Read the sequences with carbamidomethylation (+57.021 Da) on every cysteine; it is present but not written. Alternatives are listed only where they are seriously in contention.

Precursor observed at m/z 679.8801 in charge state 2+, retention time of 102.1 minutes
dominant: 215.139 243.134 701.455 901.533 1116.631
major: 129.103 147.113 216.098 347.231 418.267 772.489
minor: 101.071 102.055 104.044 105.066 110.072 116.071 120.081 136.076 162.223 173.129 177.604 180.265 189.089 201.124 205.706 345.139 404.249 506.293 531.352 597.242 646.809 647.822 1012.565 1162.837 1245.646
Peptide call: LESQEAGLIASLK, 99%
Modified residues: none; Monoisotopic mass: 1357.7453 Da; Mass error: +0.3 ppm; Backbone bonds with an ion: 8 of 12; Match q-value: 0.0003; Organism: Saccharomyces cerevisiae; Residues whose order the peaks leave open: L1-E2, S3-Q4, G7-L8, S11-L12
Annotation: 101.07: Q immonium, 102.06: E immonium, 129.10: y1-H2O, 147.11: y1, 173.13: int. SL-CO, 201.12: int. SL, 215.14: a2, 216.10: int. SQ, 243.13: b2, 345.14: int. ESQ, 347.23: y3, 418.27: y4, 506.29: y10-H2O^2, 531.35: y5, 701.46: y7, 772.49: y8, 901.53: y9, 1012.57: y10-NH3, 1116.63: y11

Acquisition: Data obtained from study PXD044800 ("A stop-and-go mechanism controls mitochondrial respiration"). Species: Saccharomyces cerevisiae. The sample: material: mitochondria. Proteins were cut into peptides with trypsin. The mass spectrometer was Orbitrap Exploris 480.